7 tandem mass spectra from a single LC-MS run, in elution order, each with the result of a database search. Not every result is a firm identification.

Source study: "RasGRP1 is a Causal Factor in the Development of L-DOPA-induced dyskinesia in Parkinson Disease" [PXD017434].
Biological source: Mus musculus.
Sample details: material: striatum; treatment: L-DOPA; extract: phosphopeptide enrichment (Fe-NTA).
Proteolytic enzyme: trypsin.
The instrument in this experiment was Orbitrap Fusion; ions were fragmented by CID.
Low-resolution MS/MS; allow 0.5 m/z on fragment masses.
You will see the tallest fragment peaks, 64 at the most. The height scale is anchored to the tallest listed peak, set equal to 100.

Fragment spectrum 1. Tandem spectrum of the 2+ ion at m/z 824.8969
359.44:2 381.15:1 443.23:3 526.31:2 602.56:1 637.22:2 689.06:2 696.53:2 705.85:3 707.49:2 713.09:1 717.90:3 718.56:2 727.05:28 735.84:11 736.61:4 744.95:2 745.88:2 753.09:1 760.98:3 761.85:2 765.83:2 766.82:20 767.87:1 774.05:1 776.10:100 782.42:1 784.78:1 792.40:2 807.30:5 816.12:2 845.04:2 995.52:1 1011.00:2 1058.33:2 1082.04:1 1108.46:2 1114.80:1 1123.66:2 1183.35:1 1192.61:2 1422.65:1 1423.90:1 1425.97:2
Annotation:
1108.46,y7
443.23,b3-H3PO4
1192.61,b7-H3PO4
776.10,precursor-H3PO4++
816.12,precursor-H2O++
Likeliest peptide: [TMT6plex]-GSS[Phospho]PK[TMT6plex]QS[Phospho]PSR
Estimated probability: 85%
Also possible: [TMT6plex]-GS[Phospho]SPK[TMT6plex]QS[Phospho]PSR, probability 15%
These differ only in where the modification sits.
Neutral mass: 1647.779 Da

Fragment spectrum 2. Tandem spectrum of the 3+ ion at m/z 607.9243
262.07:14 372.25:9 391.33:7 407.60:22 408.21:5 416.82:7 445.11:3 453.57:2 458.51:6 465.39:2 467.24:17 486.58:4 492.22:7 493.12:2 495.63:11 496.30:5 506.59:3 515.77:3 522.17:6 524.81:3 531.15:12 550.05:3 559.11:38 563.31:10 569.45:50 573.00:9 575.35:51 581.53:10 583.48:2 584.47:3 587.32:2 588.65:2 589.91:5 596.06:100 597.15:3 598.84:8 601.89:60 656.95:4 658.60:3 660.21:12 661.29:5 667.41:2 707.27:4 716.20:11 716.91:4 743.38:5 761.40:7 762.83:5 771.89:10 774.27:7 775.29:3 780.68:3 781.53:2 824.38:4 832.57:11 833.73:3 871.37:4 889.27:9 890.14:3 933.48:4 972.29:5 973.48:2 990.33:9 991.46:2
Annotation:
262.07,y2 +SR
391.33,y3 +E
492.22,y4 +T
774.27,y6 +S[Phospho]D
889.27,y7 +D
445.11,y7++
990.33,y8 +T
495.63,y8++
581.53,y10++ +TA
660.21,b4
761.40,b5 +T
832.57,b6 +A
933.48,b7 +T
467.24,b7++
716.20,b11++
743.38,b5-H2O
559.11,b9-H3PO4++
667.41,b11-H3PO4++
771.89,b12-H2O++
531.15,y9++ or b3
575.35,precursor-H3PO4+++
601.89,precursor-H2O+++
493.12,y4 isotope
661.29,b4 isotope
833.73,b6 isotope
890.14,y7 isotope
991.46,y8 isotope
Likeliest peptide: [TMT6plex]-SDVETATDS[Phospho]DTESR
Estimated probability: 95%
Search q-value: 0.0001; Neutral mass: 1820.751 Da

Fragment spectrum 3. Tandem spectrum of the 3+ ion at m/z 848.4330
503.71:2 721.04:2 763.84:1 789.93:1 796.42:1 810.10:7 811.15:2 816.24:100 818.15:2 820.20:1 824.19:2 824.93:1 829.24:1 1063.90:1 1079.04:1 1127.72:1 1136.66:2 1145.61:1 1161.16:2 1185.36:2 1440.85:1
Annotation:
503.71,y6++
816.24,precursor-H3PO4+++
Likeliest peptide: [TMT6plex]-EAEEK[TMT6plex]LPS[Phospho]DTEK[TMT6plex]EDR
Estimated probability: 75%
Also possible: [TMT6plex]-EAEEK[TMT6plex]LPSDT[Phospho]EK[TMT6plex]EDR, probability 10%
These differ only in where the modification sits.
Neutral mass: 2542.277 Da

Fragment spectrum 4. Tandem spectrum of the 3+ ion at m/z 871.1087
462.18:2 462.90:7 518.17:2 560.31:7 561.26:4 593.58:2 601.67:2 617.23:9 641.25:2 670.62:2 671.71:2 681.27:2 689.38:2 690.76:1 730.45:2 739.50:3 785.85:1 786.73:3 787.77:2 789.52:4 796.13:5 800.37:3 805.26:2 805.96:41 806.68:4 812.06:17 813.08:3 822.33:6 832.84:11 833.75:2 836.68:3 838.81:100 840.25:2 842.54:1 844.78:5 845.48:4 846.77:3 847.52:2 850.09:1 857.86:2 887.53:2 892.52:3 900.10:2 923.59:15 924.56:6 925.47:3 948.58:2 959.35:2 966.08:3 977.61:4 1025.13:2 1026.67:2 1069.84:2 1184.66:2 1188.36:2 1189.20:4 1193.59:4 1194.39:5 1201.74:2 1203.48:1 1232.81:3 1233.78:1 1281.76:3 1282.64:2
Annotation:
560.31,y3 +PSK[TMT6plex]
689.38,y4 +E
923.59,y6 +PH
1232.81,y9 +PVL
617.23,y9++
739.50,b10-H3PO4++
796.13,b11-H3PO4++
977.61,b14-H3PO4++
838.81,precursor-H3PO4+++
924.56,y6 isotope
1233.78,y9 isotope
Likeliest peptide: [TMT6plex]-ANS[Phospho]K[TMT6plex]SEGS[Phospho]PVLPHEPSK[TMT6plex]
Estimated probability: 50%
Also possible: [TMT6plex]-ANS[Phospho]K[TMT6plex]S[Phospho]EGSPVLPHEPSK[TMT6plex], probability 30%; [TMT6plex]-ANSK[TMT6plex]S[Phospho]EGS[Phospho]PVLPHEPSK[TMT6plex], probability 20%
These differ only in where the modification sits.
Neutral mass: 2610.304 Da

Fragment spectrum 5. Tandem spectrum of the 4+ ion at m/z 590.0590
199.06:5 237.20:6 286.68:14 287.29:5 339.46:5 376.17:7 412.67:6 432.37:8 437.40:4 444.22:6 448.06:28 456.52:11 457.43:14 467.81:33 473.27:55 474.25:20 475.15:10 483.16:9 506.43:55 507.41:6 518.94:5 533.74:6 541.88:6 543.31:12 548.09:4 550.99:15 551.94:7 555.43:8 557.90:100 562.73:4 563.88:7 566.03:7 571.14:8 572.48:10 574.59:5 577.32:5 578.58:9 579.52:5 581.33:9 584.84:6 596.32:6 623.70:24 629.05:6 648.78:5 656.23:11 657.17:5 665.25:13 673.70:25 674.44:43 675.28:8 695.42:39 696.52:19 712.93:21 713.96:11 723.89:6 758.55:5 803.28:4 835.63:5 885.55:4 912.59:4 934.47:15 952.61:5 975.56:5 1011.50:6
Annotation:
572.48,y3 +PVK[TMT6plex]
286.68,y3++
912.59,b7
1011.50,b8 +V
506.43,b8++
457.43,y2-H2O
673.70,y4 or y10++
Likeliest peptide: [TMT6plex]-SPPDQSAVPNT[Phospho]PPSTPVK[TMT6plex]
Estimated probability: 50%
Also possible: [TMT6plex]-SPPDQSAVPNTPPST[Phospho]PVK[TMT6plex], probability 30%; [TMT6plex]-SPPDQSAVPNTPPS[Phospho]TPVK[TMT6plex], probability 10%
These differ only in where the modification sits.
Neutral mass: 2356.207 Da

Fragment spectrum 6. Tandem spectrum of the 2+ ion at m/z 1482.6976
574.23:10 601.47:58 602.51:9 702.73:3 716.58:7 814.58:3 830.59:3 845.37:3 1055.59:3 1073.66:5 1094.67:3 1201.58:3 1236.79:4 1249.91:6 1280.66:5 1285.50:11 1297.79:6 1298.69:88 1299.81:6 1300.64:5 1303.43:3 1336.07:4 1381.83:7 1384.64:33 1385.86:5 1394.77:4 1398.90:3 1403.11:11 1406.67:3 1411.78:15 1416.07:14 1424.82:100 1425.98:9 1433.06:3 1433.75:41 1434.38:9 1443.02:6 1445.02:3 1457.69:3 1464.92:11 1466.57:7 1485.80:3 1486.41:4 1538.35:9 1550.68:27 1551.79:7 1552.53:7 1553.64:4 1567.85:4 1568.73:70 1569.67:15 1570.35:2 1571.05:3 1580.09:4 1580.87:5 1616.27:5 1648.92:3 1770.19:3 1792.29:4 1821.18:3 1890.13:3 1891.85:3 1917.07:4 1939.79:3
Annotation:
601.47,y3 +PQK[TMT6plex]
716.58,y4 +D
845.37,y5 +E
1073.66,y7 +EV
1201.58,y9 +GA
1298.69,y10 +P
1580.87,y12 +TT[Phospho]
574.23,b3 +[TMT6plex]-TQD
830.59,b5 +QQ
1285.50,b8 +EYY
1384.64,b9 +V
1485.80,b10 +T
1891.85,b14
1055.59,y7-H2O
1280.66,y10-H2O
1381.83,y11-H3PO4
1568.73,b11-H3PO4
1094.67,a7
1457.69,a10
1433.75,precursor-H3PO4++
602.51,y3 isotope
1299.81,y10 isotope
1569.67,b11-H3PO4 isotope
Likeliest peptide: [TMT6plex]-TQDQQEYYVTT[Phospho]PGAEVEDPQK[TMT6plex]
Estimated probability: 98%
Neutral mass: 2963.381 Da

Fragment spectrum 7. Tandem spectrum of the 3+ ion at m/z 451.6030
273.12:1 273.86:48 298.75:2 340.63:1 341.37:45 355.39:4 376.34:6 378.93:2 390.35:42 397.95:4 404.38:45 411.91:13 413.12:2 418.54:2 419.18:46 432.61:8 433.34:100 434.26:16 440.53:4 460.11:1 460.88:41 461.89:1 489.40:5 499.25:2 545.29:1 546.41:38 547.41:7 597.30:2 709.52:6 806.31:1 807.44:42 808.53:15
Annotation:
376.34,y1 +K[TMT6plex]
433.34,y2 +G
546.41,y3 +I
273.86,y3++
807.44,b5
404.38,b5++
460.88,b6++ +I
489.40,b7++ +G
709.52,b5-H3PO4
355.39,b5-H3PO4++
411.91,b6-H3PO4++
440.53,b7-H3PO4++
419.18,precursor-H3PO4+++
434.26,y2 isotope
547.41,y3 isotope
808.53,b5 isotope
Likeliest peptide: [TMT6plex]-SLS[Phospho]PIIGK[TMT6plex]
Estimated probability: 90%
Also possible: [TMT6plex]-S[Phospho]LSPIIGK[TMT6plex], probability 10%
These differ only in where the modification sits.
Neutral mass: 1351.787 Da